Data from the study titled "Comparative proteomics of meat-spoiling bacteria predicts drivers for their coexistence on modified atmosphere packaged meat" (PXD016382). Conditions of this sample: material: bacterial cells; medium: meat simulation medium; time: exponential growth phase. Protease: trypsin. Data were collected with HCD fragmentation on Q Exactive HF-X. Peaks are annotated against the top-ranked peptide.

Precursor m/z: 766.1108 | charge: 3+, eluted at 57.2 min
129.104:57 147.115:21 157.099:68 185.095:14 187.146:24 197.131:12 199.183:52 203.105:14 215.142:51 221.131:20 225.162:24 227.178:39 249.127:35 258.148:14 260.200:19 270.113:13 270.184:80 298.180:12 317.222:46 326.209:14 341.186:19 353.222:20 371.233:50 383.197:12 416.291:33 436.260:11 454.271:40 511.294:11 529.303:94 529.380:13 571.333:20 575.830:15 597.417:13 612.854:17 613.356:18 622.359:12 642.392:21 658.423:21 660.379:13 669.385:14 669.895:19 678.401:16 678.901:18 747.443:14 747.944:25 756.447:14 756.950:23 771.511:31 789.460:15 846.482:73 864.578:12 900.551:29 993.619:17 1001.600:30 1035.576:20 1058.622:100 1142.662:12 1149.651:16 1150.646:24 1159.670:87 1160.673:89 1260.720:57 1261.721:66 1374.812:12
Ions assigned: y(1)-H2O = 129.104, y(1) = 147.115, a(2) = 199.183, b(2) = 227.178, int SLG = 258.148, y(2) = 260.200, int PGD = 270.113, int LPGD = 383.197, y(5)-H2O = 511.294, y(5) = 529.303, b(5) = 597.417, y(6) = 642.392, b(13)-H2O++ = 660.379, b(13)++ = 669.385, y(7) = 789.460, y(8) = 846.482, b(8) = 864.578, b(9) = 993.619, y(20)++ = 1035.576
Interpretation: IIITRPAVEAGESLGFLPGDLK
How sure: high
Alternative assignments: IILTRPAVEAGESLGFLPGDLK [very low]; ILLTRPAVEAGESLGFLPGDLK [very low]
Mass alone cannot separate the I and L versions.
PTMs: none
Error: +11.6 ppm
Explained intensity: 28%
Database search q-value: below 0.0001
Neutral mass: 2295.311 Da
Order not fixed by the main ion series: I3-R5, P6-V8, A10-S13, P18-D20
Apparently also in the isolation window: GVLTTGTEIEIVGLK, 2+, precursor 765.45. Ions: b(2) = 157.099, b(3) = 270.184, y(3) = 317.222, b(4) = 371.233, y(4) = 416.291, y(5) = 529.380, y(6) = 658.423, y(7) = 771.511, y(8) = 900.551, y(9) = 1001.600, y(10) = 1058.622, y(11) = 1159.670, y(12) = 1260.720